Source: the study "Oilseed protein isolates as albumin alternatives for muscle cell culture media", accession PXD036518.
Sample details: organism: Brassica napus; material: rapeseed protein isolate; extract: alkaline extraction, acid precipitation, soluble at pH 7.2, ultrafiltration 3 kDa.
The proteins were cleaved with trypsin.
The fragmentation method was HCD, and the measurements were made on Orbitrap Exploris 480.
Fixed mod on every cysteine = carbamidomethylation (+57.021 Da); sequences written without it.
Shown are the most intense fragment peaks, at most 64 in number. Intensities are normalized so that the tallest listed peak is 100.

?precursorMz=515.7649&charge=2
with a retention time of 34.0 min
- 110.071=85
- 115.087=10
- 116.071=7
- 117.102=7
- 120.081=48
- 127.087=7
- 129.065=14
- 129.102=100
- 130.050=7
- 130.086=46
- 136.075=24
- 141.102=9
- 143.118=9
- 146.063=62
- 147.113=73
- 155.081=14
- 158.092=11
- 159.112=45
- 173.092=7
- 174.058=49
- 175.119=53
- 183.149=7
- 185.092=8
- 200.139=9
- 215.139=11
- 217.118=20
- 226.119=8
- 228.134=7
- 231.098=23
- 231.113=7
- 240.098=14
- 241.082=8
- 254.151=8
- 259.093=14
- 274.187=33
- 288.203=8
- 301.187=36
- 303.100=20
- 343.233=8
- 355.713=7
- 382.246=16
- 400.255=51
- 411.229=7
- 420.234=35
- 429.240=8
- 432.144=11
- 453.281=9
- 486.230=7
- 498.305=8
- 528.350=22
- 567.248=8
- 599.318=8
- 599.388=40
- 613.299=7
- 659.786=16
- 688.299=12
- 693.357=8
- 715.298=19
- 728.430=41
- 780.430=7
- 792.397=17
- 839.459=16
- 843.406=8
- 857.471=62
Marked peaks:
y1 +K 147.113
y3 +PV 343.233
y4 +G 400.255
y5 +K 528.350
y6 +A 599.388
y7 +E 728.430
y8 +E 857.471
y8++ 429.240
b1 +[+42.0106]-M 174.058
b2 +E 303.100
b3 +E 432.144
b6 +AKG 688.299
y1-H2O 129.102
y1-NH3 130.086
y4-H2O 382.246
y7-H2O++ 355.713
y8-H2O 839.459
y8-H2O++ 420.234
a1 146.063
int GP-CO 127.087
int GP 155.081
int AK 200.139
int EE-CO 231.098
int EE-H2O 241.082
int GPV 254.151
int EE 259.093
Candidate: [+42.0106]-MEEAKGPVK
Assignment confidence: 0.99
Modifications: acetylation on the N-terminus; Theoretical neutral mass: 1029.5165 Da; Mass error: -1.2 ppm; Order taken from the database: P7-V8